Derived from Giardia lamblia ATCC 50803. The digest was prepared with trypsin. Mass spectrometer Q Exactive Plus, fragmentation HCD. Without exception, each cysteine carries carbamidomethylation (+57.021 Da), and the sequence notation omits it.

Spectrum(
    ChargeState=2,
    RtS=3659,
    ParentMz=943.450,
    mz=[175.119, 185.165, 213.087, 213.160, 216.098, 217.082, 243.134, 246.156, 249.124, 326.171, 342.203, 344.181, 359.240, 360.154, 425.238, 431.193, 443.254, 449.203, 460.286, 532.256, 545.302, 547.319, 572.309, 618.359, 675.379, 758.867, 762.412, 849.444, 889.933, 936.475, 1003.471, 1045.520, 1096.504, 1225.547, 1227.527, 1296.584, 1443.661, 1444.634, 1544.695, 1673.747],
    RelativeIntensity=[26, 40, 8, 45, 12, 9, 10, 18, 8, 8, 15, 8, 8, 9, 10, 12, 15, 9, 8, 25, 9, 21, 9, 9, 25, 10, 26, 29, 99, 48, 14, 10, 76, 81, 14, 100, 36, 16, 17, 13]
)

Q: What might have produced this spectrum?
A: {"VLETFAECSSSGASTIAR": "99%"}

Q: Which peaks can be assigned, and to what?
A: y1 (175.119) | a2 (185.165) | b2 (213.160) | SGA internal (216.098) | LE internal (243.134) | y2 (246.156) | TF internal (249.124) | LET-H2O internal (326.171) | b3 (342.203) | LET internal (344.181) | y3 (359.240) | b4-H2O (425.238) | b4 (443.254) | ETFA internal (449.203) | y4 (460.286) | y5 (547.319) | b5-H2O (572.309) | y6 (618.359) | y7 (675.379) | y8 (762.412) | y9 (849.444) | y10 (936.475) | y11 (1096.504) | y12 (1225.547) | y13 (1296.584) | y14 (1443.661) | y15 (1544.695) | y16 (1673.747)

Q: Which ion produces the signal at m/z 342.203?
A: The m/z 342.203 peak is b3, meaning the first 3 residues (VLE), charge 1+.